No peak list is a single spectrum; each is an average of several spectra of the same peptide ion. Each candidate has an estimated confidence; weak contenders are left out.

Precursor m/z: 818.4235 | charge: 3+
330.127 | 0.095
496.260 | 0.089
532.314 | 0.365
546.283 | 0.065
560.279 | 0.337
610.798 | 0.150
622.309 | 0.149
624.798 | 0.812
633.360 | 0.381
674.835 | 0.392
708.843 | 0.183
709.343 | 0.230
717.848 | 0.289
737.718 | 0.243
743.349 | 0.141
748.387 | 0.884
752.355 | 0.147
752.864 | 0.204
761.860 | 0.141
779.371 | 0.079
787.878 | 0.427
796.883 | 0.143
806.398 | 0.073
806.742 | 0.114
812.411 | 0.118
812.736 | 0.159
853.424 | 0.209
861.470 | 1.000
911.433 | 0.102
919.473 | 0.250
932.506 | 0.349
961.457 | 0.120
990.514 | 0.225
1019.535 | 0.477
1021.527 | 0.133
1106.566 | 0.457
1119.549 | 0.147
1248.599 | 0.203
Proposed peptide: LEHLESPIAEEVSSALDTPLFR, probable; or LEHLESPLAEEVSSALDTPLFR, unlikely
PTMs: none | Formula: C109H173N27O37 | Monoisotopic mass: 2452.2486 Da | Share of listed intensity explained: 84% | Stretches of unproven order: L1-E5, P19-R22
Peak assignments (best match):
internal-AEE	330.127
y4	532.314
b10²⁺	560.279
b5	622.309
b11²⁺	624.798
y5	633.360
b13-H2O²⁺	708.843
b6	709.343
b13²⁺	717.848
y6	748.387
b14-H2O²⁺	752.355
b14-H2O²⁺+i	752.864
b15-H2O²⁺	787.878
b15²⁺	796.883
b7	806.398
prec-H2O³⁺	812.411
prec-NH3³⁺	812.736
b16²⁺	853.424
y7	861.470
b8	919.473
y8	932.506
b18²⁺	961.457
b9	990.514
y9	1019.535
y10	1106.566
b10	1119.549
b11	1248.599

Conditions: Derived from Zea mays. Fragmentation was carried out by CID.